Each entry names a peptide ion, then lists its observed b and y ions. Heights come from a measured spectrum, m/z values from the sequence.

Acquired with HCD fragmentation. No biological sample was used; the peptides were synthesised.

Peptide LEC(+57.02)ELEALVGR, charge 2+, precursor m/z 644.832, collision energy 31
175.119	7	y1
232.140	27	y2
243.134	34	b2
331.209	20	y3
403.165	28	b3
444.293	22	y4
515.330	48	y5
523.769	43	y9++
532.207	17	b4
644.373	100	y6
757.457	65	y7
774.334	2	b6
845.371	4	b7
886.499	44	y8
958.455	2	b8
1046.530	97	y9
1175.573	9	y10

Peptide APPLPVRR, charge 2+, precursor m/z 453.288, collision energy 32
169.097	36	b2
175.119	55	y1
264.174	5	y4++
266.150	20	b3
369.243	31	y6++
379.234	3	b4
417.769	100	y7++
527.341	42	y4
640.425	10	y5
731.456	6	b7
737.478	90	y6

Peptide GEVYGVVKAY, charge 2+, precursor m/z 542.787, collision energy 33
182.081	18	y1
187.071	100	b2
253.118	8	y2
286.140	47	b3
381.213	51	y3
400.221	6	y7++
449.203	2	b4
480.282	24	y4
506.225	3	b5
579.350	6	y5
605.293	4	b6
636.372	42	y6
704.361	1	b7
799.435	30	y7
898.503	5	y8
903.493	3	b9

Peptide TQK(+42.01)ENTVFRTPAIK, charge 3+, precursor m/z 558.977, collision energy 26
147.113	5	y1
230.114	13	b2
400.219	4	b3
466.290	1	y8++
516.814	1	y9++
573.835	6	y10++
624.323	1	b10++
638.356	23	y11++
708.367	2	b12++
723.409	100	y12++
764.910	1	b13++
787.438	5	y13++
832.504	2	y7

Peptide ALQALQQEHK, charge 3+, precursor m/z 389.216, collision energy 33
147.113	47	y1
185.128	61	b2
207.111	1	y3++
271.140	2	y4++
284.172	100	y2
313.187	55	b3
335.169	13	y5++
384.224	9	b4
391.711	28	y6++
413.214	26	y3
427.230	18	y7++
491.259	3	y8++
497.308	1	b5
541.273	44	y4
669.331	46	y5
782.416	45	y6
853.453	30	y7

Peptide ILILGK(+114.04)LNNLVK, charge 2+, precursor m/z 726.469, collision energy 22
147.113	20	y1
227.175	51	b2
246.181	11	y2
340.259	65	b3
359.265	6	y3
453.344	25	b4
473.308	8	y4
500.301	5	y8++
510.365	7	b5
556.843	37	y9++
587.351	22	y5
613.385	89	y10++
653.416	5	b11++
669.927	26	y11++
700.435	26	y6
752.503	16	b6
865.587	14	b7
942.573	16	y7
979.630	4	b8
999.595	100	y8
1093.673	4	b9
1112.679	55	y9
1206.757	12	b10
1225.763	19	y10
1305.825	22	b11

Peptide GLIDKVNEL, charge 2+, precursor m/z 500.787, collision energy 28
132.102	29	y1
171.113	41	b2
261.145	4	y2
284.197	7	b3
375.187	5	y3
399.224	4	b4
415.735	17	y7++
435.240	1	b8++
474.256	4	y4
527.319	2	b5
602.351	17	y5
626.387	12	b6
717.378	98	y6
740.430	13	b7
830.462	100	y7
869.473	27	b8

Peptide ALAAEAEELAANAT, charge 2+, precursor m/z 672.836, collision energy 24
120.066	31	y1
185.128	100	b2
191.103	59	y2
256.166	100	b3
305.146	32	y3
327.203	53	b4
376.183	24	y4
447.220	24	y5
456.245	61	b5
527.282	42	b6
560.304	13	y6
656.325	36	b7
689.346	9	y7
785.368	73	b8
818.389	6	y8
889.426	6	y9
898.452	70	b9
969.489	71	b10
1018.469	3	y10
1040.526	44	b11
1089.506	3	y11
1154.569	16	b12
1160.543	2	y12
1225.606	10	b13

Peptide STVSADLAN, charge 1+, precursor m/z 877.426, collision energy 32
133.061	21	y1
189.087	46	b2
204.098	50	y2
288.155	46	b3
317.182	13	y3
375.187	56	b4
446.225	21	b5
503.246	8	y5
561.251	100	b6
674.336	23	b7
745.373	10	b8